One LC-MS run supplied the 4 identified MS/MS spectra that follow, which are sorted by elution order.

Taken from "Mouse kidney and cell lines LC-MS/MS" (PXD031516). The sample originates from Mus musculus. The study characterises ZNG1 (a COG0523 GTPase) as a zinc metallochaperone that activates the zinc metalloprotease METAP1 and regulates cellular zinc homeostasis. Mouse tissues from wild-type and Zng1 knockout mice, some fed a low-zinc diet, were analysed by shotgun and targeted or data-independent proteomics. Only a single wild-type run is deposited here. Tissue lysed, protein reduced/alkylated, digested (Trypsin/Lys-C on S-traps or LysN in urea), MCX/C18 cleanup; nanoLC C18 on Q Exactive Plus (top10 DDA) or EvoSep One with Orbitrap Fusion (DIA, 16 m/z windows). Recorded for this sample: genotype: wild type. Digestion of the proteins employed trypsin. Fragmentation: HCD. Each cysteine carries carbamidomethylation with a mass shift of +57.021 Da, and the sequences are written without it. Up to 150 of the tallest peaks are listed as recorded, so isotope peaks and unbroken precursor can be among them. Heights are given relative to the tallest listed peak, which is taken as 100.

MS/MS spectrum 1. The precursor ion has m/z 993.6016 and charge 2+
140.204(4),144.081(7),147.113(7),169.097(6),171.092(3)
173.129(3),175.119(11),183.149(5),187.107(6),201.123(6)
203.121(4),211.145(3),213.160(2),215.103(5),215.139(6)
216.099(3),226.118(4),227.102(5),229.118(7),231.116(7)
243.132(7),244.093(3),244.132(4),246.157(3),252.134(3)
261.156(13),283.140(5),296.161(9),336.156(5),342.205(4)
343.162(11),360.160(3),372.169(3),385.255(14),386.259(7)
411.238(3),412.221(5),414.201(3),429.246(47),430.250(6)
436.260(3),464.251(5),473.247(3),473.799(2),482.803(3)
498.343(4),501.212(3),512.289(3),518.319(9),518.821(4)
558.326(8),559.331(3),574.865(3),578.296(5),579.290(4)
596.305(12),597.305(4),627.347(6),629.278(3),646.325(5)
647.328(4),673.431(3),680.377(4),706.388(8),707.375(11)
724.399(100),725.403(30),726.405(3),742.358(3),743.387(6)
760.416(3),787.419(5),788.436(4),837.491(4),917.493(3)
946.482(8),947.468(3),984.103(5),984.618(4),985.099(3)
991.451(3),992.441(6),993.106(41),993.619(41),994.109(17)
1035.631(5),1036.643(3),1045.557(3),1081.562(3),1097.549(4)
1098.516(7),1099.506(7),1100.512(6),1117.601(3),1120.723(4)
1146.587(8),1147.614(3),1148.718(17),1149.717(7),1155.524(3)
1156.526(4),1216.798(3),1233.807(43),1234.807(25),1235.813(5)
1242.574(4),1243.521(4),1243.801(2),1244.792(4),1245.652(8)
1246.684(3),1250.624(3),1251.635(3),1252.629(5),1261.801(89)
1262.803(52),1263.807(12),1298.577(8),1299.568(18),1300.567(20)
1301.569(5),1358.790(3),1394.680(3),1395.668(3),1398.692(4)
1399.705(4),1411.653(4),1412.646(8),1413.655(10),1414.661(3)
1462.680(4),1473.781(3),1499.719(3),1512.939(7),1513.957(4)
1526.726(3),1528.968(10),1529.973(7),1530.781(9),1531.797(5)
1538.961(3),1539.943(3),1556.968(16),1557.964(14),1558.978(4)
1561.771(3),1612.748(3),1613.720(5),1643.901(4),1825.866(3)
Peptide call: RPLLVLGSQALLPPTPANK with an M+1 precursor (confidence 90%)
Elemental formula: C91H157N25O24; Source protein: 2-hydroxyacyl-CoA lyase 2 (Ilvbl, Q8BU33); Location: 285-303; Observed mass: 1985.189 Da (M+1 peak)
Assigned peaks: 147.113 -> y_1 | 169.097 -> internal PA | 183.149 -> internal PL-CO | 211.145 -> internal PL | 213.160 -> internal LV | 216.099 -> internal SQ | 244.132 -> y_2-NH3 | 261.156 -> y_2 | 283.140 -> internal PAN | 296.161 -> internal PPT | 411.238 -> y_4-H2O | 412.221 -> y_4-NH3 | 429.246 -> y_4 | 430.250 -> y_4 M+1 | 464.251 -> internal PPTPA | 473.799 -> b_9-H2O 2+ | 482.803 -> b_9 2+ | 512.289 -> y_5-H2O | 518.319 -> b_10 2+ | 518.821 -> b_10 2+ M+1 | 574.865 -> b_11 2+ | 578.296 -> internal PPTPAN | 627.347 -> y_6 | 706.388 -> y_7-H2O | 707.375 -> y_7-NH3 | 724.399 -> y_7 | 725.403 -> y_7 M+1 | 726.405 -> y_7 M+2 | 837.491 -> y_8 | 984.103 -> parent-H2O 2+ | 993.106 -> parent 2+ | 1035.631 -> b_10 | 1036.643 -> b_10 M+1 | 1120.723 -> a_11 | 1148.718 -> b_11 | 1149.717 -> b_11 M+1 | 1233.807 -> a_12 | 1234.807 -> a_12 M+1 | 1235.813 -> a_12 M+2 | 1243.801 -> b_12-H2O | 1261.801 -> b_12 | 1262.803 -> b_12 M+1 | 1263.807 -> b_12 M+2 | 1528.968 -> a_15 | 1529.973 -> a_15 M+1 | 1556.968 -> b_15 | 1557.964 -> b_15 M+1 | 1558.978 -> b_15 M+2

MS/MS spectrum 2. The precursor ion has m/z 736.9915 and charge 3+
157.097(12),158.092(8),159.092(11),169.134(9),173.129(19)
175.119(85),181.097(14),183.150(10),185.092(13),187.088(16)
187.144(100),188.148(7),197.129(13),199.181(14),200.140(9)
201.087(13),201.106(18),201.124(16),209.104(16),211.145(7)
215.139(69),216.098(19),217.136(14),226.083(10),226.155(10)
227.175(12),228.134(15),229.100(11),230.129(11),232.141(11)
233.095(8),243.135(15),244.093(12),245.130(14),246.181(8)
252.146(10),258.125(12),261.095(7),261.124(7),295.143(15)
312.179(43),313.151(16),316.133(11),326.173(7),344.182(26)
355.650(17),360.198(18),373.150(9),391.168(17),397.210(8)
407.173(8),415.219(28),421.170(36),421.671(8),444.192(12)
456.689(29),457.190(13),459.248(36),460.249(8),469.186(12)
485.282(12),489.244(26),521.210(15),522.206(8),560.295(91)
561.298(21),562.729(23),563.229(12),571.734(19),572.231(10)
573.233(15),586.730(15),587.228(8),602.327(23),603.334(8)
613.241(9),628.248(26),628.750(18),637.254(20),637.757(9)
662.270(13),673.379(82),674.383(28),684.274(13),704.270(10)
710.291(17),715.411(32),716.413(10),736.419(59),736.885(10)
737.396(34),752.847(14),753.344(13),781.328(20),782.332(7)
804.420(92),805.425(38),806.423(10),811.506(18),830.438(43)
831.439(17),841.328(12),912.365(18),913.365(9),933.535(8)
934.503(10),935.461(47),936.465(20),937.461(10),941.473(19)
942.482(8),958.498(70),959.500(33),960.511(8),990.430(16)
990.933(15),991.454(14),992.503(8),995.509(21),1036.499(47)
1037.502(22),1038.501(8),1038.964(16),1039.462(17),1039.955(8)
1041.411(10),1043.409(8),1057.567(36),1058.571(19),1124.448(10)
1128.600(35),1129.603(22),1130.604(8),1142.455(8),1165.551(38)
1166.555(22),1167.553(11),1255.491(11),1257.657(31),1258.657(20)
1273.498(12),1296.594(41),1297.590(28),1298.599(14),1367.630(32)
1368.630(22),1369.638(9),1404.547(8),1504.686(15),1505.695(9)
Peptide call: MPSQMEHAMETMMLTFHR with an M+1 precursor (confidence 99%)
Elemental formula: C92H146N26O27S5; Source protein: Protein S100-A10 (S100a10, P08207); Location: 1-18; Observed mass: 2207.953 Da (M+1 peak)
Assigned peaks: 157.097 -> internal PS-CO | 158.092 -> y_1-NH3 | 175.119 -> y_1 | 185.092 -> internal PS | 187.144 -> internal LT-CO | 188.148 -> internal LT-CO M+1 | 197.129 -> internal LT-H2O | 201.106 -> a_2 | 209.104 -> internal HA | 215.139 -> internal LT | 216.098 -> internal SQ | 217.136 -> internal ML-CO | 229.100 -> b_2 | 230.129 -> y_3 2+ | 233.095 -> internal TM | 245.130 -> internal ML | 312.179 -> y_2 | 313.151 -> internal PSQ | 316.133 -> b_3 | 421.170 -> b_7 2+ | 421.671 -> b_7 2+ M+1 | 444.192 -> b_4 | 456.689 -> b_8 2+ | 457.190 -> b_8 2+ M+1 | 459.248 -> y_3 | 460.249 -> y_3 M+1 | 469.186 -> internal MEHA | 522.206 -> b_9 2+ | 560.295 -> y_4 | 561.298 -> y_4 M+1 | 573.233 -> internal PSQME | 586.730 -> b_10 2+ | 587.228 -> b_10 2+ M+1 | 628.248 -> b_11-H2O 2+ | 628.750 -> b_11-H2O 2+ M+1 | 637.254 -> b_11 2+ | 637.757 -> b_11 2+ M+1 | 673.379 -> y_5 | 674.383 -> y_5 M+1 | 704.270 -> b_6 | 710.291 -> internal PSQMEH | 752.847 -> y_12 2+ | 753.344 -> y_12 2+ M+1 | 804.420 -> y_6 | 805.425 -> y_6 M+1 | 806.423 -> y_6 M+2 | 841.328 -> b_7 | 912.365 -> b_8 | 913.365 -> b_8 M+1 | 935.461 -> y_7 | 936.465 -> y_7 M+1 | 937.461 -> y_7 M+2 | 990.430 -> y_16 2+ | 990.933 -> y_16 2+ M+1 | 1036.499 -> y_8 | 1037.502 -> y_8 M+1 | 1038.501 -> y_8 M+2 | 1038.964 -> y_17 2+ | 1039.462 -> y_17 2+ M+1 | 1039.955 -> y_17 2+ M+2 | 1043.409 -> b_9 | 1165.551 -> y_9 | 1166.555 -> y_9 M+1 | 1167.553 -> y_9 M+2 | 1255.491 -> b_11-H2O | 1273.498 -> b_11 | 1296.594 -> y_10 | 1297.590 -> y_10 M+1 | 1298.599 -> y_10 M+2 | 1367.630 -> y_11 | 1368.630 -> y_11 M+1 | 1369.638 -> y_11 M+2 | 1404.547 -> b_12 | 1504.686 -> y_12 | 1505.695 -> y_12 M+1

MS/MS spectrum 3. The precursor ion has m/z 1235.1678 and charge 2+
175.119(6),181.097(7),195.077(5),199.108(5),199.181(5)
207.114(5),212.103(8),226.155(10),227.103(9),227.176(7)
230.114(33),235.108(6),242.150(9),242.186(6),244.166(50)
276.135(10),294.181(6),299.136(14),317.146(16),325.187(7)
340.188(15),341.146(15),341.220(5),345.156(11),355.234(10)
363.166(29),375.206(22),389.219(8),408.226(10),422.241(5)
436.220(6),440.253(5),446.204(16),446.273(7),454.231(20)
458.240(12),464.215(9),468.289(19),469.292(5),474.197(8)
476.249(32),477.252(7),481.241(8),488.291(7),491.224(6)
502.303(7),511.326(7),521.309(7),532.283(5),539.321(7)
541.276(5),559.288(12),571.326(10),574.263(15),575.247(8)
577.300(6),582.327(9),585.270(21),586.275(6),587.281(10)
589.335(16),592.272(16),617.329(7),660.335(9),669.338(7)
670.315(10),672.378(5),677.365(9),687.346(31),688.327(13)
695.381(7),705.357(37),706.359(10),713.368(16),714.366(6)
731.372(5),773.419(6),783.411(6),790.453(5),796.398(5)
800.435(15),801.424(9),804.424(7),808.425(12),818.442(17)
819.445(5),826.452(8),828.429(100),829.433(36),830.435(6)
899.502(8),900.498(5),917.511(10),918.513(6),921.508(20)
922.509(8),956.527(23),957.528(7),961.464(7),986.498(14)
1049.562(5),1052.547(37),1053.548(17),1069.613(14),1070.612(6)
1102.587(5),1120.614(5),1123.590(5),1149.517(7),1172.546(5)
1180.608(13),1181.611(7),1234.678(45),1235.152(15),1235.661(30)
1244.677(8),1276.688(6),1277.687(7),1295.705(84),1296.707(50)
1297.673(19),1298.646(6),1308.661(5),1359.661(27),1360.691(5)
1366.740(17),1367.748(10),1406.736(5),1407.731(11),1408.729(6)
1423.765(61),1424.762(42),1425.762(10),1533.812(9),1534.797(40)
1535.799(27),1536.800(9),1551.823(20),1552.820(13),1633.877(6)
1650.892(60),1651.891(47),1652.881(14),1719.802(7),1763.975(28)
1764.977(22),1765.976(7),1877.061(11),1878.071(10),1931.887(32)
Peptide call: TQSFQLIVQGAPELKPNEIMPK with an M+1 precursor (confidence 99%)
Elemental formula: C111H182N28O33S; Source protein: Basal cell adhesion molecule (Bcam, Q9R069); Location: 431-452; Observed mass: 2468.321 Da (M+1 peak)
Assigned peaks: 199.108 -> internal PE-CO | 199.181 -> internal LI-CO | 207.114 -> internal SF-CO | 212.103 -> b_2-H2O | 226.155 -> y_2-H2O | 227.103 -> internal PE | 227.176 -> internal LI | 230.114 -> b_2 | 235.108 -> internal SF | 242.150 -> internal QL | 242.186 -> internal LK | 244.166 -> y_2 | 276.135 -> internal FQ | 299.136 -> b_3-H2O | 317.146 -> b_3 | 340.188 -> internal PEL | 341.146 -> internal PNE | 341.220 -> internal IVQ | 345.156 -> internal QSF-H2O | 355.234 -> internal QLI | 363.166 -> internal QSF | 375.206 -> y_3 | 389.219 -> internal FQL | 436.220 -> a_4 | 446.204 -> b_4-H2O | 454.231 -> internal PNEI | 464.215 -> b_4 | 476.249 -> internal SFQL | 477.252 -> internal SFQL M+1 | 488.291 -> y_4 | 491.224 -> internal QSFQ | 502.303 -> internal FQLI | 574.263 -> b_5-H2O | 575.247 -> b_5-NH3 | 585.270 -> internal PNEIM | 586.275 -> internal PNEIM M+1 | 592.272 -> b_5 | 617.329 -> y_5 | 677.365 -> a_6 | 687.346 -> b_6-H2O | 688.327 -> b_6-NH3 | 705.357 -> b_6 | 706.359 -> b_6 M+1 | 713.368 -> y_6-H2O | 714.366 -> y_6-H2O M+1 | 731.372 -> y_6 | 800.435 -> b_7-H2O | 818.442 -> b_7 | 819.445 -> b_7 M+1 | 828.429 -> y_7 | 829.433 -> y_7 M+1 | 830.435 -> y_7 M+2 | 899.502 -> b_8-H2O | 900.498 -> b_8-H2O M+1 | 917.511 -> b_8 | 918.513 -> b_8 M+1 | 956.527 -> y_8 | 957.528 -> y_8 M+1 | 1069.613 -> y_9 | 1070.612 -> y_9 M+1 | 1102.587 -> b_10 | 1277.687 -> y_11-H2O | 1295.705 -> y_11 | 1296.707 -> y_11 M+1 | 1366.740 -> y_12 | 1367.748 -> y_12 M+1 | 1406.736 -> y_13-NH3 | 1407.731 -> y_13-NH3 M+1 | 1408.729 -> y_13-NH3 M+2 | 1423.765 -> y_13 | 1424.762 -> y_13 M+1 | 1425.762 -> y_13 M+2 | 1533.812 -> y_14-H2O | 1534.797 -> y_14-NH3 | 1535.799 -> y_14-NH3 M+1 | 1536.800 -> y_14-NH3 M+2 | 1551.823 -> y_14 | 1552.820 -> y_14 M+1 | 1633.877 -> y_15-NH3 | 1650.892 -> y_15 | 1651.891 -> y_15 M+1 | 1652.881 -> y_15 M+2 | 1763.975 -> y_16 | 1764.977 -> y_16 M+1 | 1765.976 -> y_16 M+2 | 1877.061 -> y_17 | 1878.071 -> y_17 M+1

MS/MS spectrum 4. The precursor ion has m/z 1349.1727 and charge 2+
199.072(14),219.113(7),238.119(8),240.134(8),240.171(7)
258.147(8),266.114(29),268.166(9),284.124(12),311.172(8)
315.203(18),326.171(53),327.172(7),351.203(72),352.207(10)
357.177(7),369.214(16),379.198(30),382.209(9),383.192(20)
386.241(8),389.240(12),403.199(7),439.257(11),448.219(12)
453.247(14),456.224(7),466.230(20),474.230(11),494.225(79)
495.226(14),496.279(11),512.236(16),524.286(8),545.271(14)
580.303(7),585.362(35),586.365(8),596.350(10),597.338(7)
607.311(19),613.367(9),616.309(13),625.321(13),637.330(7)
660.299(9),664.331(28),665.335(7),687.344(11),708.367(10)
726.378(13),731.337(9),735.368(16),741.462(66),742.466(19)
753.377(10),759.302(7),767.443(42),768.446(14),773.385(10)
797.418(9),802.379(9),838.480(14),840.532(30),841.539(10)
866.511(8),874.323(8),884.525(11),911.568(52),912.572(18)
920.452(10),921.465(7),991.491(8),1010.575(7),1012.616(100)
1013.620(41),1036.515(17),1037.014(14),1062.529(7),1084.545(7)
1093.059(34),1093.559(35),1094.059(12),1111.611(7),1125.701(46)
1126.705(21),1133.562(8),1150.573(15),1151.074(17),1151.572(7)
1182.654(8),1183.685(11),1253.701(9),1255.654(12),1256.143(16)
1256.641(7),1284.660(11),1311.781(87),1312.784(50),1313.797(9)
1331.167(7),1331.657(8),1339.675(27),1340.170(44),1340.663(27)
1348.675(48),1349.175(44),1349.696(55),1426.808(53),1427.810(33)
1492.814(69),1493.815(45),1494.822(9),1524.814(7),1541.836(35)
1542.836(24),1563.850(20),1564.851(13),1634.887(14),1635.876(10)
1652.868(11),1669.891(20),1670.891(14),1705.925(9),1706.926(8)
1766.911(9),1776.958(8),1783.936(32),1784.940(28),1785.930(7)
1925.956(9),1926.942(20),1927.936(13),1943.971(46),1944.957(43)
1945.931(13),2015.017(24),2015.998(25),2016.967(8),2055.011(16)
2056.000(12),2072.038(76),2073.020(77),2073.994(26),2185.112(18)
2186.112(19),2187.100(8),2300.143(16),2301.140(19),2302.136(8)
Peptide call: EGPIDLGACNQDDWITAVRPVIEK with an M+1 precursor (confidence 99%)
Elemental formula: C117H186N32O39S; Source protein: Ubiquitin carboxyl-terminal hydrolase isozyme L5 (Uchl5, Q9WUP7); Location: 183-206; Observed mass: 2696.331 Da (M+1 peak)
Assigned peaks: 258.147 -> y_2-H2O | 266.114 -> b_3-H2O | 268.166 -> internal GPI | 284.124 -> b_3 | 326.171 -> internal PID | 327.172 -> internal PID M+1 | 357.177 -> internal DLGA | 379.198 -> b_4-H2O | 383.192 -> internal GPID | 389.240 -> y_3 | 439.257 -> internal PIDL | 494.225 -> b_5-H2O | 495.226 -> b_5-H2O M+1 | 496.279 -> internal PIDLG | 512.236 -> b_5 | 585.362 -> y_5 | 586.365 -> y_5 M+1 | 607.311 -> b_6-H2O | 625.321 -> b_6 | 664.331 -> b_7-H2O | 665.335 -> b_7-H2O M+1 | 735.368 -> b_8-H2O | 741.462 -> y_6 | 742.466 -> y_6 M+1 | 753.377 -> b_8 | 840.532 -> y_7 | 841.539 -> y_7 M+1 | 911.568 -> y_8 | 912.572 -> y_8 M+1 | 1012.616 -> y_9 | 1013.620 -> y_9 M+1 | 1036.515 -> y_18 2+ | 1037.014 -> y_18 2+ M+1 | 1084.545 -> y_19-NH3 2+ | 1093.059 -> y_19 2+ | 1093.559 -> y_19 2+ M+1 | 1094.059 -> y_19 2+ M+2 | 1125.701 -> y_10 | 1126.705 -> y_10 M+1 | 1150.573 -> y_20 2+ | 1151.074 -> y_20 2+ M+1 | 1151.572 -> y_20 2+ M+2 | 1311.781 -> y_11 | 1312.784 -> y_11 M+1 | 1313.797 -> y_11 M+2 | 1339.675 -> parent-H2O 2+ | 1340.170 -> parent-H2O 2+ M+1 | 1340.663 -> parent-H2O 2+ M+2 | 1348.675 -> parent 2+ | 1349.175 -> parent 2+ M+1 | 1426.808 -> y_12 | 1427.810 -> y_12 M+1 | 1524.814 -> y_13-NH3 | 1541.836 -> y_13 | 1542.836 -> y_13 M+1 | 1652.868 -> y_14-NH3 | 1669.891 -> y_14 | 1670.891 -> y_14 M+1 | 1766.911 -> y_15-NH3 | 1783.936 -> y_15 | 1784.940 -> y_15 M+1 | 1785.930 -> y_15 M+2 | 1925.956 -> y_16-H2O | 1926.942 -> y_16-NH3 | 1927.936 -> y_16-NH3 M+1 | 1943.971 -> y_16 | 2015.017 -> y_17 | 2055.011 -> y_18-NH3 | 2056.000 -> y_18-NH3 M+1 | 2072.038 -> y_18 | 2185.112 -> y_19 | 2186.112 -> y_19 M+1 | 2187.100 -> y_19 M+2 | 2300.143 -> y_20 | 2301.140 -> y_20 M+1 | 2302.136 -> y_20 M+2